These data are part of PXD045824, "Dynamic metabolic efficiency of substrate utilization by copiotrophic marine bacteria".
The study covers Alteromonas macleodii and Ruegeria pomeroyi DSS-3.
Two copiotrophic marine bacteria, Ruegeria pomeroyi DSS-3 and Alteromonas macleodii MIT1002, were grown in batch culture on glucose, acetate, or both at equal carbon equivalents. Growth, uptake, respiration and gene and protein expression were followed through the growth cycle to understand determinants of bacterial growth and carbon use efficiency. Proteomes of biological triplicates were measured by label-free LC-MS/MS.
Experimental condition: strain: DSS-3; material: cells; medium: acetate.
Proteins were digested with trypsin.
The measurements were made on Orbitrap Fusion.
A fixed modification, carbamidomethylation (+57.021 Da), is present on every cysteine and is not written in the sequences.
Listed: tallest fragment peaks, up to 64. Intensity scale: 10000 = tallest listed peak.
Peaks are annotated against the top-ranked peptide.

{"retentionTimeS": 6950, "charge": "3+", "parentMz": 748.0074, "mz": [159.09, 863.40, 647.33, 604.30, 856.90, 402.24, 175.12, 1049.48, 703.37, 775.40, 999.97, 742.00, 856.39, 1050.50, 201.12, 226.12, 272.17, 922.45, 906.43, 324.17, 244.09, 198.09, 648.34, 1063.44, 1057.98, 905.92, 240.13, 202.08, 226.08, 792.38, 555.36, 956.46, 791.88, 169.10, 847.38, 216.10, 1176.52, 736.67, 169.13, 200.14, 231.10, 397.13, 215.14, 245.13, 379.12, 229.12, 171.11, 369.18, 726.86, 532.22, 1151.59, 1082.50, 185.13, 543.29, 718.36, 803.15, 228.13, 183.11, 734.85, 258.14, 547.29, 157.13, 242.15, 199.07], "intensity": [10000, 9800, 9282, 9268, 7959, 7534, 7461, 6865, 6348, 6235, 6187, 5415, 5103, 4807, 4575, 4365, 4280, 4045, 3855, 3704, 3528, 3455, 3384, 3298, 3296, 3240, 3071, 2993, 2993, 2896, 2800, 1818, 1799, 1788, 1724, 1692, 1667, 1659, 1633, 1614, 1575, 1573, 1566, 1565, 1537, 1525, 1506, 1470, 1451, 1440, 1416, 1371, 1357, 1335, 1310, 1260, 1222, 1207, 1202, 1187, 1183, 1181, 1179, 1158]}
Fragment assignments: nothing assigned
Assignment: no reliable match